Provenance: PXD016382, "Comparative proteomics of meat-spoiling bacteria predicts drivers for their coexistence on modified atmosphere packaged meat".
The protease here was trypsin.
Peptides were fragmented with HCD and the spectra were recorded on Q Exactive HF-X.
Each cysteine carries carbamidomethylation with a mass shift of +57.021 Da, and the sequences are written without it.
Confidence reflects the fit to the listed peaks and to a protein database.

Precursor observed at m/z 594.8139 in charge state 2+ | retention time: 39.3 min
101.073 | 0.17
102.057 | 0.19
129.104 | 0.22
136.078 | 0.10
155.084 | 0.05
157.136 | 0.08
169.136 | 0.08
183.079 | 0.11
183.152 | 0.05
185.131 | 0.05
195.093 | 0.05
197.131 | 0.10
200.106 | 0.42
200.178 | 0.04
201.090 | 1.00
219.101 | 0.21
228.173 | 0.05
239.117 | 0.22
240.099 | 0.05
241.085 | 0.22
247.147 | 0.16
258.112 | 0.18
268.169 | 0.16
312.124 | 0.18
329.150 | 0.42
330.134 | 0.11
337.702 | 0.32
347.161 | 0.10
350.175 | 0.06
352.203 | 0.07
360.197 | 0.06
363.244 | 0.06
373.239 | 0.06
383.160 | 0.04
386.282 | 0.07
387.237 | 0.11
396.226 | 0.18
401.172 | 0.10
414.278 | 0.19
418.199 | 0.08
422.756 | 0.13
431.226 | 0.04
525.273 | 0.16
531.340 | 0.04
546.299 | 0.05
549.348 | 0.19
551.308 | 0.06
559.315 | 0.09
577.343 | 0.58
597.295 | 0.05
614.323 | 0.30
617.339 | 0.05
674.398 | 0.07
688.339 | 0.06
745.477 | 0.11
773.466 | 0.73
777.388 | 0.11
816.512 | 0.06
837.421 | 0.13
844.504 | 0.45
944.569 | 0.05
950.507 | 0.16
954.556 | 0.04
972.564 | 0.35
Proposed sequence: THLSFEVAER
Certainty: 0.60
Ions assigned: 837.421 [y7], 950.507 [y8], 239.117 [b2], 352.203 [b3]